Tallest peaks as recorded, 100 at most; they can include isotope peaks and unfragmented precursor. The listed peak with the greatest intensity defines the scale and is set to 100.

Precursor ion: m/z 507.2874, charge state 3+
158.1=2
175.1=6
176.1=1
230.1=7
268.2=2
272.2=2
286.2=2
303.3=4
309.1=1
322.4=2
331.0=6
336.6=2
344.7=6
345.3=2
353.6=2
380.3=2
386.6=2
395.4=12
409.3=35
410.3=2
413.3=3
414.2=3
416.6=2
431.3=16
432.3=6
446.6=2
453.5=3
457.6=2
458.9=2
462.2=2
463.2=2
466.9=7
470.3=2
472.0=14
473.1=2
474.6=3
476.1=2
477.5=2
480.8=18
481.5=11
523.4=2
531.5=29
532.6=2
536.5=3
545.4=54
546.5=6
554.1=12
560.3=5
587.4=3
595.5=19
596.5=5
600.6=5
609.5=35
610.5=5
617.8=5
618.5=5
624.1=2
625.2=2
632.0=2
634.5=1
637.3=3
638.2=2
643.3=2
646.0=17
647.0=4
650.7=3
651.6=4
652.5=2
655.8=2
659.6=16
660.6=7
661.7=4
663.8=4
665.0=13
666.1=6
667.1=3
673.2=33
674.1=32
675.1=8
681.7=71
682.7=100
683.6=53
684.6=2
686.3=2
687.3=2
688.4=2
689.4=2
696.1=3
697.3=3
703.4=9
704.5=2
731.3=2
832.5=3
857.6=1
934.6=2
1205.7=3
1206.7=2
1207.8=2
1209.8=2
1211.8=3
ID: [TMT6plex]-TK[TMT6plex]EE[Methyl]EQQR (85%)
Modified residues: a TMT 6/10/11-plex tag on the N-terminus, a TMT 6/10/11-plex tag on K2 and methylation on E4
Chemical formula: C58[13C]8H112N16[15N]2O22
Theoretical neutral mass: 1518.8408 Da
Backbone bonds with an ion: 7 of 7
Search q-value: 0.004
Measured neutral mass: 1518.840 Da
Fragment matches: 175.1 y1, 431.3 y3, 560.3 y4, 703.4 y5, 832.5 y6, 416.6 y6^2+, 595.5 y7^2+, 409.3 b3^2+, 480.8 b4^2+, 545.4 b5^2+, 609.5 b6^2+, 673.2 b7^2+, 413.3 y3-H2O, 472.0 b4-H2O^2+, 432.3 y3 isotope, 704.5 y5 isotope

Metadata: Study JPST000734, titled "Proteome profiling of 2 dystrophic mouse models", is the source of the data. Origin (species): Mus musculus. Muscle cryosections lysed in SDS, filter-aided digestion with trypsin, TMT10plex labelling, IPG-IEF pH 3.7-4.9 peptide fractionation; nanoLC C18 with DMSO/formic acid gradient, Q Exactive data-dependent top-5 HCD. Sample conditions: strain: C57BL/6 background; material: tibialis anterior muscle; health: mixed: healthy and Duchenne muscular dystrophy models; time: 80 weeks of age; multiplexed genotypes: wild type, mdx, mdx52 (3 mice each). Proteins were subjected to digestion with trypsin. Acquisition: CID on Q Exactive. Fragment masses are of low resolution, good to about 0.5 m/z.